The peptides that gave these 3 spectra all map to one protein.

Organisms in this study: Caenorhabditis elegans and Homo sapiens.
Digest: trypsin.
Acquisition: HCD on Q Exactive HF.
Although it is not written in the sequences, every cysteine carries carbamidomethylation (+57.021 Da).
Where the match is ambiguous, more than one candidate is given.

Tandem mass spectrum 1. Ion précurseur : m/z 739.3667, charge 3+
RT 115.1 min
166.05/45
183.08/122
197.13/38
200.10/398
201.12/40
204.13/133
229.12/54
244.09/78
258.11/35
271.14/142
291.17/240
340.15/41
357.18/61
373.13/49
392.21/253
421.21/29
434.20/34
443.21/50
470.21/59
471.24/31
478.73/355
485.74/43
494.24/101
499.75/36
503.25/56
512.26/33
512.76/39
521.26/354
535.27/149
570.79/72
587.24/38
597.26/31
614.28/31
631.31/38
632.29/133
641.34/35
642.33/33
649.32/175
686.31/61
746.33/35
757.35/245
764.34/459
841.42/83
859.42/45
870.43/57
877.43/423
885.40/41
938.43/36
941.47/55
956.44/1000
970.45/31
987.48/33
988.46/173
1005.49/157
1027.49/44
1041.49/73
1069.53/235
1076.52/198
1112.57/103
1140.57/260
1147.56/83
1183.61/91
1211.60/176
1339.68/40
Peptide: AQAVRDAEDLAAQLDQETSGK
How sure: 99%
Fragment ions:
- 183.08: b2-17
- 200.10: b2
- 201.12: DL-28 internal
- 204.13: y2
- 229.12: DL internal
- 244.09: DQ internal
- 258.11: QE internal
- 271.14: b3
- 291.17: y3
- 357.18: QLD internal
- 373.13: DQE internal
- 392.21: y4
- 421.21: b8(2+)
- 470.21: b9-17(2+)
- 478.73: b9(2+)
- 494.24: y9-18(2+)
- 503.25: y9(2+)
- 535.27: b10(2+)
- 570.79: b11(2+)
- 631.31: y6-18
- 632.29: y6-17
- 641.34: b6
- 649.32: y6
- 746.33: y7-18
- 764.34: y7
- 841.42: b8
- 859.42: y8-18
- 877.43: y8
- 938.43: b9-18
- 956.44: b9
- 987.48: y9-18
- 988.46: y9-17
- 1005.49: y9
- 1069.53: b10
- 1076.52: y10
- 1112.57: a11
- 1140.57: b11
- 1147.56: y11
- 1183.61: a12
- 1211.60: b12

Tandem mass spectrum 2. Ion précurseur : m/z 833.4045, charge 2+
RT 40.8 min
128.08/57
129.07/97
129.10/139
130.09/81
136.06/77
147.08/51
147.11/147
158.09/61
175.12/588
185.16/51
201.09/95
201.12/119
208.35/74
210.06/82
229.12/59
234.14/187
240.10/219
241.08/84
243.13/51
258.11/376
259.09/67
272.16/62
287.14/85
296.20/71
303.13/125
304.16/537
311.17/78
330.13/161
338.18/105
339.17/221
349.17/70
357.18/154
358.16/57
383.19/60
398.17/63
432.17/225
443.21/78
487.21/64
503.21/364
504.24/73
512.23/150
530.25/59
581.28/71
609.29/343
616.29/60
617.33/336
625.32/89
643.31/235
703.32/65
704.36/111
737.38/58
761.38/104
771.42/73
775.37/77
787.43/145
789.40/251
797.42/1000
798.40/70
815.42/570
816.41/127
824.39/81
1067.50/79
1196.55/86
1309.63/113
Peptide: EQVLEDQSKPYDSK
How sure: 99%
Fragment ions:
- 129.10: y1-18
- 130.09: y1-17
- 147.11: y1
- 234.14: y2
- 240.10: b2-18
- 241.08: b2-17
- 258.11: b2
- 339.17: b3-18
- 349.17: y3
- 357.18: b3
- 504.24: KPYD internal
- 512.23: y4
- 609.29: y5
- 737.38: y6
- 824.39: precursor-18(2+)
- 1067.50: y9
- 1196.55: y10
- 1309.63: y11

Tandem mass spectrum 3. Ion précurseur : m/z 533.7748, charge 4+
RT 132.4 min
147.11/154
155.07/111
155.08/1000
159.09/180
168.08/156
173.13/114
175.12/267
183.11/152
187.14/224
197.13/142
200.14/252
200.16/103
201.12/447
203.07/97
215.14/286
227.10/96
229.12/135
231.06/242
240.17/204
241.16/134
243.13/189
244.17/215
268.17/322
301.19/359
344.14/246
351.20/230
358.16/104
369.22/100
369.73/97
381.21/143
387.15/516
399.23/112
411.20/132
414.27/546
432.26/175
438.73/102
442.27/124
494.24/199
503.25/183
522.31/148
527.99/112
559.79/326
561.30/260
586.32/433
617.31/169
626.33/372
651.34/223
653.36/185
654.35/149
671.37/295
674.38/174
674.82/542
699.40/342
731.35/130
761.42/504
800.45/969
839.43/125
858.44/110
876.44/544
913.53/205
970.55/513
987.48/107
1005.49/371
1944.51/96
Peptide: AKLEQTLDDLEDSLEREK
How sure: 99%
Fragment ions:
- 147.11: y1
- 183.11: b2-17
- 200.14: b2
- 344.14: LDD internal
- 358.16: DLE internal
- 381.21: y6(2+)
- 414.27: a4
- 432.26: y3
- 438.73: y7(2+)
- 442.27: b4
- 494.24: y8-18(2+)
- 503.25: y8(2+)
- 559.79: y9(2+)
- 561.30: y4
- 617.31: y10(2+)
- 653.36: b6-18
- 654.35: b6-17
- 671.37: b6
- 674.38: y5
- 674.82: y11(2+)
- 731.35: y12(2+)
- 761.42: y6
- 858.44: y7-18
- 876.44: y7
- 987.48: y8-18
- 1005.49: y8

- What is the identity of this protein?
  Myosin-4 (unc-54, P02566, Caenorhabditis elegans).